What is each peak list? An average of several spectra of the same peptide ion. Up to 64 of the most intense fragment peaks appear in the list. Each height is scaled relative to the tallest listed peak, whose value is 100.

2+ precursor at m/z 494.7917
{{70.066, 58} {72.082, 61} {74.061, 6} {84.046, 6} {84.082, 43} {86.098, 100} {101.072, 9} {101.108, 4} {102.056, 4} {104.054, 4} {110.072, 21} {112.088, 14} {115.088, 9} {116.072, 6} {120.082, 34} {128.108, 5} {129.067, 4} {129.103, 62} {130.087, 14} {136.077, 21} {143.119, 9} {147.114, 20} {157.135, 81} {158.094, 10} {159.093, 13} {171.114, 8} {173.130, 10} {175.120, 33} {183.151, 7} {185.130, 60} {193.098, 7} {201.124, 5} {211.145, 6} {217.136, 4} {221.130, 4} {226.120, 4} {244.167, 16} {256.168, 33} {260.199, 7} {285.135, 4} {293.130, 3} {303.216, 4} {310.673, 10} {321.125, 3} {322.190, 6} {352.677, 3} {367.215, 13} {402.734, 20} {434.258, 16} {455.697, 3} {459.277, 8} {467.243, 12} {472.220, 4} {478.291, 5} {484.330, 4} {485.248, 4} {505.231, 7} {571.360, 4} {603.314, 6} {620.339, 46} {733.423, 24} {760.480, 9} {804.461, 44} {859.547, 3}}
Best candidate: ALALWMKR, firm
Mods: none | Molecular formula: C46H77N13O9S | Theoretical neutral mass: 987.5688 Da | Protein match: Uncharacterized Nudix hydrolase YfcD (yfcD, P65556) | Species: Escherichia coli | Order not shown by the fragments: none
Peaks accounted for: 84.082 imm K-NH3, 86.098 imm L/I, 101.108 imm K, 104.054 imm M, 112.088 imm R-NH3, 157.135 a2, 158.094 y1-NH3, 159.093 imm W, 175.120 y1, 185.130 b2, 256.168 b3, 303.216 y2, 310.673 y4(2+), 367.215 y5(2+), 402.734 y6(2+), 434.258 y3, 459.277 y7(2+), 603.314 y4-NH3, 620.339 y4, 733.423 y5, 804.461 y6

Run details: Sample species: Escherichia coli. Method used for fragmentation: HCD.